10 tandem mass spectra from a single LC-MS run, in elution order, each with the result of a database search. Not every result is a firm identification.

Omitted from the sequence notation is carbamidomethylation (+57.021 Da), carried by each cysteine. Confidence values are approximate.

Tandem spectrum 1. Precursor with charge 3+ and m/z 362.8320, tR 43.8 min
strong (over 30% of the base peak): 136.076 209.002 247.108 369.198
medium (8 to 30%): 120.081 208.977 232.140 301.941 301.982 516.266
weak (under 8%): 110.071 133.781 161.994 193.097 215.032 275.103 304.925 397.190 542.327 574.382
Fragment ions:
- 232.14: y2 +GR
- 369.20: y3 +H
- 516.27: y4 +F
- 397.19: y7^2 +GGY
- 275.10: b2-H2O
- 110.07: imm. H
- 120.08: imm. F
- 136.08: imm. Y
Interpretation: EYGGYFHGR picked at isotope +1
Certainty: 99%
Chemical formula: C50H64N14O14; Calculated monoisotopic mass: 1084.4726 Da; Backbone bonds with an ion: 4 of 8; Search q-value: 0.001; Residues the ladder does not order: E1-Y2, G3-Y5, G8-R9

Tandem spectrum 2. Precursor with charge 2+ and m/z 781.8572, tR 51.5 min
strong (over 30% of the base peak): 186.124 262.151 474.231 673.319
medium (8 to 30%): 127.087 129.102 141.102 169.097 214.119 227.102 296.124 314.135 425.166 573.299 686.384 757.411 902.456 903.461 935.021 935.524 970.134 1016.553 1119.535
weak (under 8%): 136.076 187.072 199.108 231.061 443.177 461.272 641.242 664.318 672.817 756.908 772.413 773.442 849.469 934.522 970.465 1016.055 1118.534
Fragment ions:
- 262.15: y2 +SR
- 474.23: y4 +PD
- 573.30: y5 +V
- 686.38: y6 +L
- 902.46: y8 +SE
- 1118.53: y10 +SE
- 672.82: y12^2 +PE
- 314.14: b3 +ESP
- 443.18: b4 +E
- 296.12: b3-H2O
- 425.17: b4-H2O
- 641.24: b6-H2O
- 673.32: y12^2 13C
- 903.46: y8 13C
- 1119.54: y10 13C
Interpretation: ESPESESELVPDSR picked at isotope +2
Certainty: 99%
Chemical formula: C63H101N17O29; Calculated monoisotopic mass: 1559.6951 Da; Backbone bonds with an ion: 8 of 13; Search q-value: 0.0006; Residues the ladder does not order: E1-S2, S5-E6, S7-E8, P11-D12, S13-R14

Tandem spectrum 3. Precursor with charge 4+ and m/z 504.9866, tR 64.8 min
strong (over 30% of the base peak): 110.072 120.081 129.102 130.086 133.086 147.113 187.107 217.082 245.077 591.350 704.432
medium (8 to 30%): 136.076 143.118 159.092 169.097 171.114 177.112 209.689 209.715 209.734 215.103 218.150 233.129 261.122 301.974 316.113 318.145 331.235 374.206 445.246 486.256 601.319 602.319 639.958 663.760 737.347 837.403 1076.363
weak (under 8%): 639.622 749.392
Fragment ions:
- 147.11: y1 +K
- 218.15: y2 +A
- 331.24: y3 +L
- 591.35: y5 +PY
- 704.43: y6 +L
- 639.62: y16^3
- 215.10: b2 +VD
- 129.10: y1-H2O
- 130.09: y1-NH3
- 486.26: y8-NH3^2
- 187.11: a2
- 217.08: internal-DE-CO
- 233.13: internal-PY-CO
- 245.08: internal-DE
- 261.12: internal-PY
- 316.11: internal-DEA
- 374.21: internal-LPY
- 445.25: internal-PYLA
- 110.07: imm. H
- 136.08: imm. Y
- 639.96: y16^3 13C
Interpretation: VDEAEHSMEM[Oxidation]HLPYLAK picked at isotope +1
Certainty: 45%
Also possible: VDEAEHSM[Oxidation]EMHLPYLAK picked at isotope +1, 40%

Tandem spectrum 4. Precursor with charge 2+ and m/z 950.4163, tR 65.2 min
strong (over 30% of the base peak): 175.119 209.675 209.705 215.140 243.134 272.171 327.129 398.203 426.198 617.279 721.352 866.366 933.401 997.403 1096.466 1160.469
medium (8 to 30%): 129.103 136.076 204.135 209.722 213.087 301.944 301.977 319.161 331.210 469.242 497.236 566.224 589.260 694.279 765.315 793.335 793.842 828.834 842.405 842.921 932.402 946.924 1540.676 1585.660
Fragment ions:
- 175.12: y1 +R
- 566.22: y4 +EM[Oxidation]D
- 694.28: y5 +Q
- 765.32: y6 +A
- 866.37: y7 +T
- 997.40: y8 +M
- 1160.47: y9 +Y
- 1585.66: y13
- 793.34: y13^2
- 243.13: b2 +EI
- 1096.47: y9-CH4SO
- 721.35: b7-H2O
- 215.14: a2
- 213.09: internal-PD
- 327.13: internal-PDN
- 426.20: internal-PDNV
- 589.26: internal-PDNVY
- 136.08: imm. Y
- 793.84: y13^2 13C
Interpretation: EIAPDNVYMTAQEM[Oxidation]DR picked at isotope +1
Certainty: 99%
Chemical formula: C78H123N21O30S2; Calculated monoisotopic mass: 1897.8186 Da; Backbone bonds with an ion: 9 of 15; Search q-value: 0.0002; Residues the ladder does not order: E1-I2, P4-V7, E13-D15

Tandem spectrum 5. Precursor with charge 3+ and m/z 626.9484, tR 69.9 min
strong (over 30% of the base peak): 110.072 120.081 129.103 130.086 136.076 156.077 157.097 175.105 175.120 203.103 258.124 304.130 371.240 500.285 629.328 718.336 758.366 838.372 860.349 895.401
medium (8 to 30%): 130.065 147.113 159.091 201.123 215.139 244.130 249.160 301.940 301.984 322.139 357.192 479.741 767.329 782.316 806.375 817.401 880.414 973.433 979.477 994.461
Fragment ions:
- 175.12: y1 +R
- 371.24: y3 +PV
- 500.29: y4 +E
- 629.33: y5 +E
- 758.37: y6 +E
- 838.37: y15^2
- 203.10: b2 +TT
- 860.35: b9
- 973.43: b10 +L
- 806.38: y15-CH4SO^2
- 175.11: a2
- 110.07: imm. H
- 120.08: imm. F
Interpretation: TTGGSHGFDLM[Oxidation]EEEPVR picked at isotope +1
Certainty: 99%
Chemical formula: C78H120N22O30S; Calculated monoisotopic mass: 1876.8261 Da; Backbone bonds with an ion: 8 of 16; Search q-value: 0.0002; Residues the ladder does not order: G3-D9, P15-V16

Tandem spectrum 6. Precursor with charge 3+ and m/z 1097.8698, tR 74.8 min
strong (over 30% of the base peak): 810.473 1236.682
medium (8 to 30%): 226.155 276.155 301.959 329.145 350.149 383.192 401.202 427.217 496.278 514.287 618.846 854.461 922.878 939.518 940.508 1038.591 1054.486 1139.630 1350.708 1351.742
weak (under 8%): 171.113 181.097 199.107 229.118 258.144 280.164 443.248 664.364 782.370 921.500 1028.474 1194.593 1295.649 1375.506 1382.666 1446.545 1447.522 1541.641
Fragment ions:
- 276.16: y2 +EK
- 810.47: y7
- 939.52: y8 +E
- 1038.59: y9 +V
- 1139.63: y10 +T
- 1236.68: y11 +P
- 618.85: y11^2
- 1350.71: y12 +N
- 229.12: b2 +LD
- 443.25: b4 +LT
- 514.29: b5 +A
- 854.46: b8 +PKD
- 1194.59: b11 +PNE
- 1295.65: b12 +T
- 1382.67: b13 +S
- 258.14: y2-H2O
- 921.50: y8-H2O
- 496.28: b5-H2O
- 171.11: internal-PT-CO
- 181.10: internal-PT-H2O
- 199.11: internal-PT
- 226.16: internal-PK
- 401.20: internal-DLTA
- 427.22: internal-PTVE
- 664.36: internal-PPQLVE
Interpretation: LDLTAPKDPNETSN[Deamidated]GEDAANPTVEPPQLVEK picked at isotope +1
Certainty: 80%

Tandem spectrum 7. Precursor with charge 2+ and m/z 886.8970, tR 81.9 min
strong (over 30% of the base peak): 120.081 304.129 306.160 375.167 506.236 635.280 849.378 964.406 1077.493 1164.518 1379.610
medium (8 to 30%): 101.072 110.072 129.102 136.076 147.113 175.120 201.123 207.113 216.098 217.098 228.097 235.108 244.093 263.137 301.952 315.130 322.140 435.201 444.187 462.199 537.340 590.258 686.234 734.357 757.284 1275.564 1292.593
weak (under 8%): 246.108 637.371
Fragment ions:
- 175.12: y1 +R
- 306.16: y2 +M
- 435.20: y3 +E
- 506.24: y4 +A
- 635.28: y5 +E
- 734.36: y6 +V
- 849.38: y7 +D
- 964.41: y8 +D
- 1077.49: y9 +I
- 1164.52: y10 +S
- 1292.59: y11 +Q
- 1379.61: y12 +S
- 235.11: b2 +FS
- 322.14: b3 +S
- 1275.56: y11-NH3
- 217.10: b2-H2O
- 304.13: b3-H2O
- 375.17: b4-H2O
- 462.20: b5-H2O
- 590.26: b6-H2O
- 207.11: a2
- 201.12: internal-SI
- 216.10: internal-SQ
- 228.10: internal-SSA-H2O
- 246.11: internal-SSA
- 101.07: imm. Q
- 120.08: imm. F
Interpretation: FSSASQSIDDVEAEMR picked at isotope +1
Certainty: 99%
Chemical formula: C72H114N20O30S; Calculated monoisotopic mass: 1770.7730 Da; Backbone bonds with an ion: 14 of 15; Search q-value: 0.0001; Residues the ladder does not order: F1-S2

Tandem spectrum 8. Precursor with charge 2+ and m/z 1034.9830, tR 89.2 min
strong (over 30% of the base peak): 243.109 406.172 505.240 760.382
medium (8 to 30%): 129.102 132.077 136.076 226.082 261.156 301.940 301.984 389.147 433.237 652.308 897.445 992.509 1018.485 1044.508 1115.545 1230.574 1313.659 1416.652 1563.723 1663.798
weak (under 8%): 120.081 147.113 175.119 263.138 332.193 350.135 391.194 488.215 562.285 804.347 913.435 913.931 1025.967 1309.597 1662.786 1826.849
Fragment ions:
- 147.11: y1 +K
- 261.16: y2 +N
- 332.19: y3 +A
- 433.24: y4 +T
- 562.29: y5 +E
- 760.38: y7 +PT
- 897.45: y8 +H
- 1044.51: y9 +F
- 1115.55: y10 +A
- 1230.57: y11 +D
- 1416.65: y12 +W
- 1563.72: y13 +F
- 1662.79: y14 +V
- 913.44: y15^2 +Y
- 243.11: b2 +NQ
- 406.17: b3 +Y
- 505.24: b4 +V
- 652.31: b5 +F
- 129.10: y1-H2O
- 226.08: b2-NH3
- 389.15: b3-NH3
- 488.22: b4-NH3
- 1025.97: parent-NH3^2
- 263.14: internal-YV
- 391.19: internal-QYV
- 120.08: imm. F
- 136.08: imm. Y
- 913.93: y15^2 13C
- 1663.80: y14 13C
Interpretation: NQYVFWDAFHPTETANK picked at isotope +1
Certainty: 99%
Chemical formula: C96H130N24O28; Calculated monoisotopic mass: 2066.9486 Da; Backbone bonds with an ion: 14 of 16; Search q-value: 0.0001; Residues the ladder does not order: N1-Q2, P11-T12

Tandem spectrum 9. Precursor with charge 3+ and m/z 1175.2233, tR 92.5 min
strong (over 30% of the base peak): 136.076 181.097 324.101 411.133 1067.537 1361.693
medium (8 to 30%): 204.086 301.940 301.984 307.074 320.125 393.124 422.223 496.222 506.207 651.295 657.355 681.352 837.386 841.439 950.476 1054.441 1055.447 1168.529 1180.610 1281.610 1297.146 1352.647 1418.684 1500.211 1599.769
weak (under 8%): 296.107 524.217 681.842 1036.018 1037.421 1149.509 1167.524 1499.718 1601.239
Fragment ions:
- 422.22: y4
- 651.30: y6 +ND
- 950.48: y9 +LSV
- 1361.69: y13
- 681.35: y13^2
- 1036.02: y20^2
- 1499.72: y28^2
- 1599.77: y30^2 +SL
- 324.10: b2 +YC
- 411.13: b3 +S
- 524.22: b4 +L
- 1601.24: b29^2
- 393.12: b3-H2O
- 506.21: b4-H2O
- 296.11: a2
- 496.22: a4
- 136.08: imm. Y
- 1500.21: y28^2 13C
Interpretation: YCSLYDQGYTSIGSIHDTVPNSLLSVNDTSSK picked at isotope +2
Certainty: 90%
Chemical formula: C151H233N39O56S; Calculated monoisotopic mass: 3520.6304 Da; Backbone bonds with an ion: 9 of 31; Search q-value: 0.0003; Residues the ladder does not order: Y1-C2, Y5-I12, G13-V19, P20-L23, L24-V26, N27-D28, S30-K32

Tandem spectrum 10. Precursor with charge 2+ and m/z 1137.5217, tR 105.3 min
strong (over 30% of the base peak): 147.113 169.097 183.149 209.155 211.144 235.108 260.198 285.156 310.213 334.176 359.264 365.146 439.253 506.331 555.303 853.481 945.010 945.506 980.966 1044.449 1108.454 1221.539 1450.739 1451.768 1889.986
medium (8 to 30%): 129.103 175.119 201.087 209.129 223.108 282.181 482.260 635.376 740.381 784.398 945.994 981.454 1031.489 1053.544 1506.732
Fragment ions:
- 147.11: y1 +K
- 260.20: y2 +I
- 359.26: y3 +V
- 506.33: y4 +F
- 635.38: y5 +E
- 853.48: y7 +AF
- 365.15: b3 +SYN
- 129.10: y1-H2O
- 223.11: a2
Interpretation: SYNAGCNGGLM[Oxidation]DYAFEFVIK picked at isotope +2
Certainty: 70%
Also possible: SYNAGCN[Deamidated]GGLM[Oxidation]DYAFEFVIK picked at isotope +1, 15%

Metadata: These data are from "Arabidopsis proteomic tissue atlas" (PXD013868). Sampled organism(s): Arabidopsis thaliana. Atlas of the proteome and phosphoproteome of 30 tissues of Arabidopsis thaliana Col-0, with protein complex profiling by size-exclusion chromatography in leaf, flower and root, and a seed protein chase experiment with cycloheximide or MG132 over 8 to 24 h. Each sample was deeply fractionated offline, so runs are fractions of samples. The sample: strain: Columbia-0; genotype: wild type. Proteins were cut into peptides with trypsin. The peptide ions were fragmented by HCD; the mass spectrometer was Q Exactive HF.